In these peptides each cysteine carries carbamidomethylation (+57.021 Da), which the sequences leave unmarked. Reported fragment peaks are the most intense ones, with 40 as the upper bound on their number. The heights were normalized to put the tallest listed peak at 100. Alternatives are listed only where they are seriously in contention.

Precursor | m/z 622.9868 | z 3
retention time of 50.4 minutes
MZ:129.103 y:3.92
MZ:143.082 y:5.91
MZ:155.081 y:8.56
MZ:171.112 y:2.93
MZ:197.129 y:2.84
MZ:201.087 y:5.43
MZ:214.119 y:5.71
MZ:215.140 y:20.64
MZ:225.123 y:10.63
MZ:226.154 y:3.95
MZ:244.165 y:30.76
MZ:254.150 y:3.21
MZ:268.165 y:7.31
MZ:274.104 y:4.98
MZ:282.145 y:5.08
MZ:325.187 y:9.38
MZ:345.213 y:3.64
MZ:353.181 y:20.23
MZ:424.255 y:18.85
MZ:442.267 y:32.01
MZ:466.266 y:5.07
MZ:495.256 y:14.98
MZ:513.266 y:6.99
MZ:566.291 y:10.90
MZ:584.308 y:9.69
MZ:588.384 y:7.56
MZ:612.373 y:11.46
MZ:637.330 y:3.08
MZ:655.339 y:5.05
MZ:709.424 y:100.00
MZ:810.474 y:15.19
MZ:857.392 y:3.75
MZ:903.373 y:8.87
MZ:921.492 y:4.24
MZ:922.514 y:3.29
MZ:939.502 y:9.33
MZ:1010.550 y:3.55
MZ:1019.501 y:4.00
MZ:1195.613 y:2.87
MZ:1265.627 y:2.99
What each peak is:
m/z 244.17: y2 +PK
m/z 345.21: y3 +T
m/z 442.27: y4 +P
m/z 612.37: y6 +GI
m/z 709.42: y7 +P
m/z 810.47: y8 +T
m/z 939.50: y9 +E
m/z 1010.55: y10 +A
m/z 513.27: b6
m/z 584.31: b7 +A
m/z 655.34: b8 +A
m/z 857.39: b10 +SD
m/z 129.10: y1-H2O
m/z 226.15: y2-H2O
m/z 424.26: y4-H2O
m/z 921.49: y9-H2O
m/z 1265.63: y13-H2O
m/z 225.12: b2-H2O
m/z 282.15: b3-H2O
m/z 353.18: b4-H2O
m/z 495.26: b6-H2O
m/z 566.29: b7-H2O
m/z 637.33: b8-H2O
m/z 215.14: a2
m/z 143.08: int AA
m/z 155.08: int PG
m/z 171.11: int LG
m/z 201.09: int AE
m/z 214.12: int AAA
m/z 268.17: int PGI
m/z 274.10: int ASD
m/z 466.27: int PGIPT
Candidates:
- ELGAAAAASDAETPGIPTPK 99%
PTMs: none
Formula: C80H131N21O30
Mass error: +0.8 ppm
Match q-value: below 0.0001
Protein: PEX19 protein (SMACR_05585, A0A8S8ZGQ8)
Position in protein: 116-135
Neutral mass: 1865.939 Da
Order taken from the database: E1-A6, S9-D10, G15-I16, P19-K20

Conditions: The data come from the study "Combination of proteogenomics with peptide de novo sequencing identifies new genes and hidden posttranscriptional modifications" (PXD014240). The sample derives from Sordaria macrospora. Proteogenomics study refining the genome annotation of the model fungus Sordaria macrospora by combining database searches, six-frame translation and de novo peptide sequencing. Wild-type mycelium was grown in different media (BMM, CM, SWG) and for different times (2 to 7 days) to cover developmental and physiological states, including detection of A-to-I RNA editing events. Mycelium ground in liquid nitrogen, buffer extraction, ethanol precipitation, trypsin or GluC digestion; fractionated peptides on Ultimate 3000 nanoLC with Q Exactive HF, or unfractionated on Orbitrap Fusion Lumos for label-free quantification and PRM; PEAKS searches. Conditions of this sample: strain: R19027 (wild type); genotype: wild type; genome: PRJNA391581; material: mycelium; time: 7 days; medium: BMM liquid medium; method: trypsin digestion, pH 8. The peptides result from digestion with trypsin.